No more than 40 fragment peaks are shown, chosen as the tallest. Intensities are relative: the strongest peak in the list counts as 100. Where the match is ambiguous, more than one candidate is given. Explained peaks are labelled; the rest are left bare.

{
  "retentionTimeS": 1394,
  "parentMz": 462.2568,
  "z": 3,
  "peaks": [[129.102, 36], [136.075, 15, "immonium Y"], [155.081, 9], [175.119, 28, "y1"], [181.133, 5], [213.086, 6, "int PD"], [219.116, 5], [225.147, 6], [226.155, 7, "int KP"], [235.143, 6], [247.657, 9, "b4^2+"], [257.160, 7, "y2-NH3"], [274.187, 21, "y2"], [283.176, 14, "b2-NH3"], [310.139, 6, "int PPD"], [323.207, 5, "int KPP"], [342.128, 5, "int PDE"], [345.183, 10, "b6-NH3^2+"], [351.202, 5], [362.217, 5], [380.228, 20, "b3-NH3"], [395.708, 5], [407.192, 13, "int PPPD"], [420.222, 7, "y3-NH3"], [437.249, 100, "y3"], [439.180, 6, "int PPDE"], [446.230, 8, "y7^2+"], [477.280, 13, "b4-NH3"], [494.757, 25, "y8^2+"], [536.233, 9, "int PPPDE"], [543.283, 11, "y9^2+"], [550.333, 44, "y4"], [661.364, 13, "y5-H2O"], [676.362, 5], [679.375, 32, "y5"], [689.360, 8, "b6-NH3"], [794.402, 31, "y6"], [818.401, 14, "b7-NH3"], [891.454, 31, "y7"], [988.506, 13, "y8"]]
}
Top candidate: (carb)-KKPPPDEIYVR
Posterior probability: 99%
Calculated mass: 1383.7510 Da
Error: -1.8 ppm
Organism: Homo sapiens
Neutral mass: 1383.749 Da
Order not fixed by the main ion series: K1-K2

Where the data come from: Species: Homo sapiens. Recorded for this sample: clinical group: histologically normal; time: fetal; material: testis; extract: basic reversed-phase peptide fractionation; method: basic reversed-phase fractionation, LTQ Orbitrap Elite; fraction: 10. Enzyme used for proteolysis: trypsin. Frag. method: HCD.